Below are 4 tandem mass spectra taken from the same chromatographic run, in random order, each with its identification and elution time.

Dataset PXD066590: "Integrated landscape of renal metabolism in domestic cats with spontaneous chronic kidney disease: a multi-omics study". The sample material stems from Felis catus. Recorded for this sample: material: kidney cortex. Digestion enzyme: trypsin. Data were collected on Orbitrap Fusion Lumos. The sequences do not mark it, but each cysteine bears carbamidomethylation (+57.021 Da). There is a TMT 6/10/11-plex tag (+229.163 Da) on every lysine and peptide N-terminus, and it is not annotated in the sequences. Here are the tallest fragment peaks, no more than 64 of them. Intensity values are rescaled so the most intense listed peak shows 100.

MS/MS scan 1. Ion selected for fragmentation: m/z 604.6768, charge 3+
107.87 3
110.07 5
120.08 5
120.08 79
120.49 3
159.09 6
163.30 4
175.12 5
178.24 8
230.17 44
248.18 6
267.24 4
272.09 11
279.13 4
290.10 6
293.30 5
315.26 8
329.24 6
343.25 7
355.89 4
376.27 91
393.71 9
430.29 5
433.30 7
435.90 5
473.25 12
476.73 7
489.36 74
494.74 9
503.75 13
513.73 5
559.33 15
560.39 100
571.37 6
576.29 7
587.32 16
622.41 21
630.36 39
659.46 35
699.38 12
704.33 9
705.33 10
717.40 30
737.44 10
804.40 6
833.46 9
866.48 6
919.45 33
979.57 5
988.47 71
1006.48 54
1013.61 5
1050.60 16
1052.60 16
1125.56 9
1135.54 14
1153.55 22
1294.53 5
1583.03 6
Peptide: VTEASSDSFVAIK, probability 99%
Peak labels:
* 120.08 = F immonium
* 230.17 = intact tag
* 272.09 = internal SSD-H2O
* 290.10 = internal SSD
* 329.24 = b1
* 376.27 = y1
* 430.29 = b2
* 489.36 = y2
* 559.33 = b3
* 560.39 = y3
* 630.36 = b4
* 659.46 = y4
* 699.38 = b5-H2O
* 717.40 = b5
* 919.45 = b7
* 988.47 = b8-H2O
* 1006.48 = b8
* 1125.56 = a9
* 1135.54 = b9-H2O
* 1153.55 = b9
Elution time: 107.6 minutes

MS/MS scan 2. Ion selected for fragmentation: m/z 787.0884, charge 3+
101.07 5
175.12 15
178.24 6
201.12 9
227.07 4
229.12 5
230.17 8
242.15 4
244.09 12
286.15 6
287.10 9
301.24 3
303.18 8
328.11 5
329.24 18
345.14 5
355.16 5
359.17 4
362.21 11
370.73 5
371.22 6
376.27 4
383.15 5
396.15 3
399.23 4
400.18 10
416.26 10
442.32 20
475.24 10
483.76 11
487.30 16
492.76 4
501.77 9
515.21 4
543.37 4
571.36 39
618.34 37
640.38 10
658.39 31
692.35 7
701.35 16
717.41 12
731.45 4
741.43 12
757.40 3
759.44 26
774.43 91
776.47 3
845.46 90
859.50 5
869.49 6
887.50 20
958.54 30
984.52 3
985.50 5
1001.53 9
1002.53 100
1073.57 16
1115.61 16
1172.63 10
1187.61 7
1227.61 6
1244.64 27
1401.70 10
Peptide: VIESTQDLGNDLAGVMALQR, probability 99%
Peak labels:
* 101.07 = Q immonium
* 175.12 = y1
* 201.12 = internal DL-CO
* 229.12 = internal DL
* 230.17 = intact tag
* 242.15 = internal LQ
* 244.09 = internal QD
* 286.15 = y2-NH3
* 287.10 = internal GND
* 301.24 = a1
* 303.18 = y2
* 329.24 = b1
* 345.14 = internal TQD
* 359.17 = internal AGVM
* 399.23 = y3-NH3
* 400.18 = internal DLGN
* 416.26 = y3
* 442.32 = b2
* 487.30 = y4
* 543.37 = a3
* 571.36 = b3
* 618.34 = y5
* 640.38 = b4-H2O
* 658.39 = b4
* 717.41 = y6
* 731.45 = a5
* 741.43 = b5-H2O
* 757.40 = y7-NH3
* 759.44 = b5
* 774.43 = y7
* 845.46 = y8
* 859.50 = a6
* 869.49 = b6-H2O
* 887.50 = b6
* 958.54 = y9
* 984.52 = b7-H2O
* 985.50 = b7-NH3
* 1002.53 = b7
* 1073.57 = y10
* 1115.61 = b8
* 1172.63 = b9
* 1187.61 = y11
* 1227.61 = y12-NH3
* 1244.64 = y12
* 1401.70 = b11
Elution time: 149.9 minutes

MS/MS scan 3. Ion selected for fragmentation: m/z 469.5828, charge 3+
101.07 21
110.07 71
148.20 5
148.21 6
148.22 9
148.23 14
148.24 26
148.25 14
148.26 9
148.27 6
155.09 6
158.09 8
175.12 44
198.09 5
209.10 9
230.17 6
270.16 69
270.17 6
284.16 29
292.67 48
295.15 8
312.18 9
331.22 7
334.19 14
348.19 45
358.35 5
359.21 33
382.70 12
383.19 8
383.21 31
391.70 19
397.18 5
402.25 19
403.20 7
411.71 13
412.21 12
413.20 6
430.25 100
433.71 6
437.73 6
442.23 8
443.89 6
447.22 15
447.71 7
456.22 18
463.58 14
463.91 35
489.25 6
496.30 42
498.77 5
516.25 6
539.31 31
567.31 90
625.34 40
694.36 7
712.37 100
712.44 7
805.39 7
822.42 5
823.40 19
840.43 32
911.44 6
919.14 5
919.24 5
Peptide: EAHQSEIAHR, probability 99%
Peak labels:
* 101.07 = Q immonium
* 110.07 = H immonium
* 158.09 = y1-NH3
* 175.12 = y1
* 209.10 = internal AH
* 230.17 = intact tag
* 284.16 = b3++
* 295.15 = y2-NH3
* 312.18 = y2
* 331.22 = a1
* 348.19 = b4++
* 359.21 = b1
* 382.70 = b5-H2O++
* 383.19 = b5-NH3++
* 383.21 = y3
* 391.70 = b5++
* 402.25 = a2
* 411.71 = y7-H2O++
* 412.21 = y7-NH3++
* 430.25 = b2
* 447.22 = b6-H2O++
* 447.71 = b6-NH3++
* 456.22 = b6++
* 463.58 = precursor-H2O+++
* 463.91 = precursor-NH3+++
* 489.25 = y8++
* 496.30 = y4
* 516.25 = y9-NH3++
* 539.31 = a3
* 567.31 = b3
* 625.34 = y5
* 694.36 = y6-H2O
* 712.37 = y6
* 822.42 = y7-H2O
* 823.40 = y7-NH3
* 840.43 = y7
* 911.44 = b6
Elution time: 15.4 minutes

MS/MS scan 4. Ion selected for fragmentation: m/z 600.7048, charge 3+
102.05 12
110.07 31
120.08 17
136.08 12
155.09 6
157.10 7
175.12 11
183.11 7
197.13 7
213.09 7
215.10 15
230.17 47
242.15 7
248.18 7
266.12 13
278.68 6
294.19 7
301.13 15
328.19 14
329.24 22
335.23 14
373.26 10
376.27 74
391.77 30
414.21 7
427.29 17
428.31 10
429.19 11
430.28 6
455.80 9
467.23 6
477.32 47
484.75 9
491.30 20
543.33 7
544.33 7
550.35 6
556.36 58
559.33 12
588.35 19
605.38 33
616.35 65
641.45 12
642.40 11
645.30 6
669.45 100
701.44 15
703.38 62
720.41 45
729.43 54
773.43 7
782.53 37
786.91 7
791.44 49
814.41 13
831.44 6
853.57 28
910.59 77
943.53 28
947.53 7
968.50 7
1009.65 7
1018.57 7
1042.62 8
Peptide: VVQLLAGVADQTK, probability 99%
Peak labels:
* 157.10 = internal GV
* 230.17 = intact tag
* 242.15 = internal QL
* 294.19 = y3-H2O++
* 329.24 = b1
* 376.27 = y1
* 428.31 = b2
* 477.32 = y2
* 556.36 = b3
* 588.35 = y3-NH3
* 605.38 = y3
* 641.45 = a4
* 669.45 = b4
* 703.38 = y4-NH3
* 720.41 = y4
* 773.43 = y5-H2O
* 782.53 = b5
* 791.44 = y5
* 853.57 = b6
* 910.59 = b7
* 947.53 = y7
* 1009.65 = b8
* 1018.57 = y8
Elution time: 142.5 minutes